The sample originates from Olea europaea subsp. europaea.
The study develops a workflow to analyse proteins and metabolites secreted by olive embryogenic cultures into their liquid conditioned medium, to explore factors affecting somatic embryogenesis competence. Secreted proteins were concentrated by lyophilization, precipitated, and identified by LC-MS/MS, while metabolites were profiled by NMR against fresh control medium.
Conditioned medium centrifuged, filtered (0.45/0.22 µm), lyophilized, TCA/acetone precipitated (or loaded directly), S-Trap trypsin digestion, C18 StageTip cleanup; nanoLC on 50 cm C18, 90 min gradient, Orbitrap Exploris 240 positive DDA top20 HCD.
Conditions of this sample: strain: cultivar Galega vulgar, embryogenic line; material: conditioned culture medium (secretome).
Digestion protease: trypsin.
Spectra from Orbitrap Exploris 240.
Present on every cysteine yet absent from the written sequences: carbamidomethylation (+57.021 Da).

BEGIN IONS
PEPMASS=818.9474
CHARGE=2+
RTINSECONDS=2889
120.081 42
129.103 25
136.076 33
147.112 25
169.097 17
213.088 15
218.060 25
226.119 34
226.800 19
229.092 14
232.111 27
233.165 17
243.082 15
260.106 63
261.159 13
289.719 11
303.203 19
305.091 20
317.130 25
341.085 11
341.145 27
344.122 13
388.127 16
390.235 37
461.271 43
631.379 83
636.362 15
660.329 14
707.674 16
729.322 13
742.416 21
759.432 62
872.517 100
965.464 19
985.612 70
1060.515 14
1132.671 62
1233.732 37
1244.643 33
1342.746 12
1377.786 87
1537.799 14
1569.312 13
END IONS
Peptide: VCGSTFLLQGLASGVK [0.99]
PTMs: only the fixed ones
Formula: C72H121N19O22S
Monoisotopic mass: 1635.8654 Da
Precursor error: +9.0 ppm
Matched intensity: 71%
Cleavages seen: 13 of 15
Species: Olea europaea
Precursor neutral mass: 1635.880 Da
Peptide ends: one end was not made by the enzyme
Order taken from the database: G10-L11, G14-V15
Peak annotations: F immonium = 120.081; y1-H2O = 129.103; y1 = 147.112; int CG = 218.060; a2 = 232.111; int FL-CO = 233.165; b2 = 260.106; int FL = 261.159; y3 = 303.203; int CGS = 305.091; b3 = 317.130; y4 = 390.235; y5 = 461.271; y7 = 631.379; y8-NH3 = 742.416; y8 = 759.432; y9 = 872.517; y10 = 985.612; y11 = 1132.671; y12 = 1233.732; y14 = 1377.786; y15 = 1537.799